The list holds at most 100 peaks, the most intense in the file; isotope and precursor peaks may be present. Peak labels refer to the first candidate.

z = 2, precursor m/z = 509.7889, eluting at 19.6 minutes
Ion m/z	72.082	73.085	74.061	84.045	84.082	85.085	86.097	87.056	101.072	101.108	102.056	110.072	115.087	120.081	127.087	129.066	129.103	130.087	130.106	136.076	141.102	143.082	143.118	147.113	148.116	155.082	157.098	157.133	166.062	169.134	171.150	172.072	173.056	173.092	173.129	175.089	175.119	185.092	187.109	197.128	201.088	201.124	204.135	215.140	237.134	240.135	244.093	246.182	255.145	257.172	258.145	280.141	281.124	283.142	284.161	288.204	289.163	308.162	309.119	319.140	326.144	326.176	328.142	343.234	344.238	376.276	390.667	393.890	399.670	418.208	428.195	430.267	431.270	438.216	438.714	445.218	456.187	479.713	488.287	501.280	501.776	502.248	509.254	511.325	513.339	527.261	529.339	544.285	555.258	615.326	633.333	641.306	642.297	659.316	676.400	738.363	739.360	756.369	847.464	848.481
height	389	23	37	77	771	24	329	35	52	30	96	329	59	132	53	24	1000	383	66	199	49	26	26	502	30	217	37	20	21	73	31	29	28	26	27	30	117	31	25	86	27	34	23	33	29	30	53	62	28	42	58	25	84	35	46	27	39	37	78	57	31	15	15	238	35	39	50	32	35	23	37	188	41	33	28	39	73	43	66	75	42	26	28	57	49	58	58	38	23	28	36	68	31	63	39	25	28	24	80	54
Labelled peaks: 147.113 -> y(1); 246.182 -> y(2); 343.234 -> y(3); 430.267 -> y(4); 529.339 -> y(5); 676.400 -> y(6); 847.464 -> y(8); 129.103 -> y(1)-H2O; 130.087 -> y(1)-NH3; 326.144 -> b(3)-NH3; 659.316 -> b(6)-NH3; 756.369 -> b(7)-NH3; 501.280 -> p-NH3++; 284.161 -> internal VSP; 319.140 -> internal GNF; 418.208 -> internal GNFV; 72.082 -> immonium V; 84.082 -> immonium K-NH3; 87.056 -> immonium N; 101.108 -> immonium K; 120.081 -> immonium F; 73.085 -> immonium V isotope; 85.085 -> immonium K-NH3 isotope; 130.106 -> y(1)-H2O isotope; 148.116 -> y(1) isotope; 344.238 -> y(3) isotope; 431.270 -> y(4) isotope
Assignment: (+43.01)-KGNFVSPVK - firm, 99%
Mods: carbamylation on the N-terminus
Chemical formula: C46H75N13O13
Error: +2.5 ppm
Explained intensity: 53%
Bond coverage: 7 of 8
From protein: Pro-cathepsin H (CTSH, P09668)

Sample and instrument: The sample analysed here came from Homo sapiens. Experimental condition: material: lung tissue; clinical group: adjacent non-tumor lung; method: label-free LC-MS/MS, Q Exactive, basic reversed-phase fractionation; fraction: bRPLC fraction 12. The proteins were cleaved with trypsin. Fragmentation by HCD.